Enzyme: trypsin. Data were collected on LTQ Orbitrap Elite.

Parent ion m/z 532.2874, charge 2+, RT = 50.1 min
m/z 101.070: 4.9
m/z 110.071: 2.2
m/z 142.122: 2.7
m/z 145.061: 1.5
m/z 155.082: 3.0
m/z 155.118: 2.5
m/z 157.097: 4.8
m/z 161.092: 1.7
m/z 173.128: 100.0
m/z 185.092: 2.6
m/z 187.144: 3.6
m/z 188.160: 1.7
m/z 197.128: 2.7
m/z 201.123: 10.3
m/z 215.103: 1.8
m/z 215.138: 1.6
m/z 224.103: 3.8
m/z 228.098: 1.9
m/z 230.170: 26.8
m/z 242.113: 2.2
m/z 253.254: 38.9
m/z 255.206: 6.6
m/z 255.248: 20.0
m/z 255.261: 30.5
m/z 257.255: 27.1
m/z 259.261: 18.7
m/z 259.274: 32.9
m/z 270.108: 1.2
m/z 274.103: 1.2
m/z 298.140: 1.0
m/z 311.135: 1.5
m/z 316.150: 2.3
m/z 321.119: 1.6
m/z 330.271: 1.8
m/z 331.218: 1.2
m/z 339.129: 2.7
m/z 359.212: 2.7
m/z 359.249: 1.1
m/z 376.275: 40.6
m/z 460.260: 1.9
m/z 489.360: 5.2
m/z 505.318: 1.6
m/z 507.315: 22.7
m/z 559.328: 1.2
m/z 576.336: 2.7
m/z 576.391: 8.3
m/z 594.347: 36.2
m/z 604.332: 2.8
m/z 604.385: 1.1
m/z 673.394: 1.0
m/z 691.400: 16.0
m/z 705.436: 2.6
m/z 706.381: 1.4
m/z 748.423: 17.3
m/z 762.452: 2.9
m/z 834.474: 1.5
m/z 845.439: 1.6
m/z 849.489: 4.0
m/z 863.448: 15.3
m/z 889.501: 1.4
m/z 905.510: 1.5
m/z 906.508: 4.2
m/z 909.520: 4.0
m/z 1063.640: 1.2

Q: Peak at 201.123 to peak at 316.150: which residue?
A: Gap 115.027: aspartate (D), residue mass 115.027.

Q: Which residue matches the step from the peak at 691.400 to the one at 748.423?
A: Subtraction gives 57.023, which matches the residue mass of glycine (G) (57.021).

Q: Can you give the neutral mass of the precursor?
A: Evaluating 2 × (m/z − 1.00728) gives 1062.560 Da.

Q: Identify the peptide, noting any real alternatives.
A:
* TVDGPSMK(tmt) (0.99)

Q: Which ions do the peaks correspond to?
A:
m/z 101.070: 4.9 n/a
m/z 110.071: 2.2 n/a
m/z 142.122: 2.7 n/a
m/z 145.061: 1.5 n/a
m/z 155.082: 3.0 int. GP
m/z 155.118: 2.5 n/a
m/z 157.097: 4.8 int. PS-CO
m/z 161.092: 1.7 n/a
m/z 173.128: 100.0 a_2
m/z 185.092: 2.6 int. PS
m/z 187.144: 3.6 n/a
m/z 188.160: 1.7 n/a
m/z 197.128: 2.7 n/a
m/z 201.123: 10.3 b_2
m/z 215.103: 1.8 int. VD
m/z 215.138: 1.6 n/a
m/z 224.103: 3.8 int. GPS-H2O
m/z 228.098: 1.9 n/a
m/z 230.170: 26.8 intact tag
m/z 242.113: 2.2 int. GPS
m/z 253.254: 38.9 n/a
m/z 255.206: 6.6 n/a
m/z 255.248: 20.0 n/a
m/z 255.261: 30.5 n/a
m/z 257.255: 27.1 n/a
m/z 259.261: 18.7 n/a
m/z 259.274: 32.9 n/a
m/z 270.108: 1.2 int. DGP
m/z 274.103: 1.2 n/a
m/z 298.140: 1.0 b_3-H2O
m/z 311.135: 1.5 n/a
m/z 316.150: 2.3 b_3
m/z 321.119: 1.6 n/a
m/z 330.271: 1.8 n/a
m/z 331.218: 1.2 n/a
m/z 339.129: 2.7 n/a
m/z 359.212: 2.7 n/a
m/z 359.249: 1.1 y_1-NH3
m/z 376.275: 40.6 y_1
m/z 460.260: 1.9 n/a
m/z 489.360: 5.2 n/a
m/z 505.318: 1.6 n/a
m/z 507.315: 22.7 y_2
m/z 559.328: 1.2 n/a
m/z 576.336: 2.7 y_3-H2O
m/z 576.391: 8.3 n/a
m/z 594.347: 36.2 y_3
m/z 604.332: 2.8 n/a
m/z 604.385: 1.1 n/a
m/z 673.394: 1.0 y_4-H2O
m/z 691.400: 16.0 y_4
m/z 705.436: 2.6 n/a
m/z 706.381: 1.4 n/a
m/z 748.423: 17.3 y_5
m/z 762.452: 2.9 n/a
m/z 834.474: 1.5 n/a
m/z 845.439: 1.6 y_6-H2O
m/z 849.489: 4.0 n/a
m/z 863.448: 15.3 y_6
m/z 889.501: 1.4 n/a
m/z 905.510: 1.5 n/a
m/z 906.508: 4.2 n/a
m/z 909.520: 4.0 n/a
m/z 1063.640: 1.2 n/a

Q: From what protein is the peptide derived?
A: Glyceraldehyde-3-phosphate dehydrogenase (MGAL_10B004219, A0A8B6DZ81), residues 185 to 192; the same sequence is also encoded elsewhere (other genes: 1).

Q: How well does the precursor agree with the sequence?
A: The calculated m/z is 532.2864, so the error is +1.9 ppm.

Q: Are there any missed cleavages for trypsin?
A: No site was missed.